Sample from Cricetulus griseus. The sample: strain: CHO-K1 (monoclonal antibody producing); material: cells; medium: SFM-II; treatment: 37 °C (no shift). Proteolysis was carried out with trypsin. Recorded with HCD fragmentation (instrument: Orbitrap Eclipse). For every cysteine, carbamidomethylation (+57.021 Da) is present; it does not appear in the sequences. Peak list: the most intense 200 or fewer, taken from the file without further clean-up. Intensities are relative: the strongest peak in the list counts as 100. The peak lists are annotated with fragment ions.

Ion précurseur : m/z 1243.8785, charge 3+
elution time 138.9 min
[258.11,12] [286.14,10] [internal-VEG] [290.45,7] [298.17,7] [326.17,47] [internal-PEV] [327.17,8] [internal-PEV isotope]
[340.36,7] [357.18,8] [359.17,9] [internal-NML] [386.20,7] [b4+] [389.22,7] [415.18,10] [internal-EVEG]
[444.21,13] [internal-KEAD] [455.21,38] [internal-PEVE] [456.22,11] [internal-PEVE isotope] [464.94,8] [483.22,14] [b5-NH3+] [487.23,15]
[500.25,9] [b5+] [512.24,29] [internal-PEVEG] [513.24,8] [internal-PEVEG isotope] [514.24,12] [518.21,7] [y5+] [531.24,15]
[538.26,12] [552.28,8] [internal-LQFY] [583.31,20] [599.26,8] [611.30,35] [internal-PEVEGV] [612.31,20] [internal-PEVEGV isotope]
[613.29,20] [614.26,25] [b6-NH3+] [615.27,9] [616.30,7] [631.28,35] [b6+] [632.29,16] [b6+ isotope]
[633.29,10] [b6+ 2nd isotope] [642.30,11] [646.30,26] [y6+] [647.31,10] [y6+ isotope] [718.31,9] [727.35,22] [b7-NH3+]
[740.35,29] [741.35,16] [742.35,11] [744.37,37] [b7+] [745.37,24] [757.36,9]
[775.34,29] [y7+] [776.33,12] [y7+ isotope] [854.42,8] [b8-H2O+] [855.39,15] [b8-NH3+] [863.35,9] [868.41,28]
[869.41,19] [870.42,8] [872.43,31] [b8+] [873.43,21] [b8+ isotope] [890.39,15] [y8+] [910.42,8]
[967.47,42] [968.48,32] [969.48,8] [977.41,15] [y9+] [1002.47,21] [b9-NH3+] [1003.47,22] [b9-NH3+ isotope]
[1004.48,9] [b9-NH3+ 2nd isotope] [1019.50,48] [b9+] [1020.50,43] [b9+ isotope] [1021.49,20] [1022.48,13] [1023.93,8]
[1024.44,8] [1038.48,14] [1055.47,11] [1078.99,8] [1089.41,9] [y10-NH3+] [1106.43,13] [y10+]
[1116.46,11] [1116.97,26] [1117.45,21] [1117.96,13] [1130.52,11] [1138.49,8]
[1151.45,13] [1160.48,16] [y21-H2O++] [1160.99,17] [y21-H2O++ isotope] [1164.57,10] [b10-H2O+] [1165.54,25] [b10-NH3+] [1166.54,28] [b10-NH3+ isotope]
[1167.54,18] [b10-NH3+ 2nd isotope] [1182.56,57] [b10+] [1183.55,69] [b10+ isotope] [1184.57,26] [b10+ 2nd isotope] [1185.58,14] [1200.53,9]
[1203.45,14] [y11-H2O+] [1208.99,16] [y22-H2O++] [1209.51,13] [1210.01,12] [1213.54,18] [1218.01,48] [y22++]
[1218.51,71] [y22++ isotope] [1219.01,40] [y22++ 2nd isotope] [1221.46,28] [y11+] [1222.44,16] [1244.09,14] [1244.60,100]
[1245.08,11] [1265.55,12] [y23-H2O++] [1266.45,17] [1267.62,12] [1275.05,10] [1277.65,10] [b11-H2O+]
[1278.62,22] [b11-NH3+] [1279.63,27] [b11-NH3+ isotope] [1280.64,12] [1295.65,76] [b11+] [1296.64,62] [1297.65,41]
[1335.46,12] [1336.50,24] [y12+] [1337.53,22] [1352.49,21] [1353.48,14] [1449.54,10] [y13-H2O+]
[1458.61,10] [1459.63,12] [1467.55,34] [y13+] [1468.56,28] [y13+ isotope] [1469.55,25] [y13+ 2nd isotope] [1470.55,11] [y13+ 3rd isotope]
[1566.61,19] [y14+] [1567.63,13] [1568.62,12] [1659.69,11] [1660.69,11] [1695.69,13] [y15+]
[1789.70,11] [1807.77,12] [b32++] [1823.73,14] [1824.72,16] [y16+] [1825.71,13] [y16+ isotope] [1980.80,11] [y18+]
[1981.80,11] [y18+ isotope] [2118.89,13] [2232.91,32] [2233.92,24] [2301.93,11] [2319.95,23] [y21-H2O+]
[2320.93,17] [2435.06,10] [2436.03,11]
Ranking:
- SGIQNMLQFYIPEVEGVEQ[Deamidated]VMDDESDEKEADSP (confidence 80%)
- SGIQNMLQFYIPEVEGVEQVMDDESDEKEADSP via the M+1 peak (confidence 10%)
- another sequence or form (confidence 10%)
Observed mass: 3728.614 Da